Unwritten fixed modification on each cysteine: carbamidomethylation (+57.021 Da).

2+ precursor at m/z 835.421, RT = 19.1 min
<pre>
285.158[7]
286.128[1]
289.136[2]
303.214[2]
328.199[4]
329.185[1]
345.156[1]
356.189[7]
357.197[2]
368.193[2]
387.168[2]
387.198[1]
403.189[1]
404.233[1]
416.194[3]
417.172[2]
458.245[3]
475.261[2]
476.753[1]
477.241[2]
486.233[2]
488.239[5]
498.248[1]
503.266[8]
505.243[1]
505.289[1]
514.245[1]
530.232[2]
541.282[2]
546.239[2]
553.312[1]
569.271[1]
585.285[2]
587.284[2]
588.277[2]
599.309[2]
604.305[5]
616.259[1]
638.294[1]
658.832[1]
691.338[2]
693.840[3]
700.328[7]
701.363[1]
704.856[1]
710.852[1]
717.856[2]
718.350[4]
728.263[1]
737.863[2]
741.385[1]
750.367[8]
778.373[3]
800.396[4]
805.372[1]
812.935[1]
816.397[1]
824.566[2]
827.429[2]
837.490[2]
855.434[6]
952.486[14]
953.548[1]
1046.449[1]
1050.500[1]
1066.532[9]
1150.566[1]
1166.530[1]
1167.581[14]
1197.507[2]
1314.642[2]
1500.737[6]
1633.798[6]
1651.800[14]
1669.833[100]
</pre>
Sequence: AVNAFTNPSTNSYKR (99%)
Theoretical neutral mass: 1668.8220 Da; Share of listed intensity explained: 64%; Protein: Glutamine synthetase (glnA, Q57DC5); Location: 308-322; Organism: Brucella abortus; Precursor neutral mass: 1668.827 Da; Stretches of unproven order: A1-V2, S9-N11, S12-Y13, K14-R15
Peak annotations: 285.158 is b3 | 303.214 is y2 | 328.199 is a4 | 356.189 is b4 | 476.753 is y8++ | 486.233 is b5-NH3 | 503.266 is b5 | 553.312 is y4 | 587.284 is b6-NH3 | 604.305 is b6 | 700.328 is b7-H2O | 718.350 is b7 | 750.367 is y13++ | 855.434 is y7 | 952.486 is y8 | 1066.532 is y9 | 1150.566 is y10-NH3 | 1167.581 is y10 | 1314.642 is y11 | 1669.833 is p

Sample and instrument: Sampled organism(s): Brucella abortus. The study characterises Mpc, a lipid transport complex with homology to the Mla and Pqi systems, in Brucella abortus, looking at its roles in envelope stress tolerance, macrophage survival and outer membrane vesicle lipid composition. This proteomics dataset is a Strep-tag pull-down of MpcA from a strain carrying chromosomal MpcA-StrepTag, used to identify its interaction partners. The digest was prepared with trypsin. Measured on timsTOF Pro.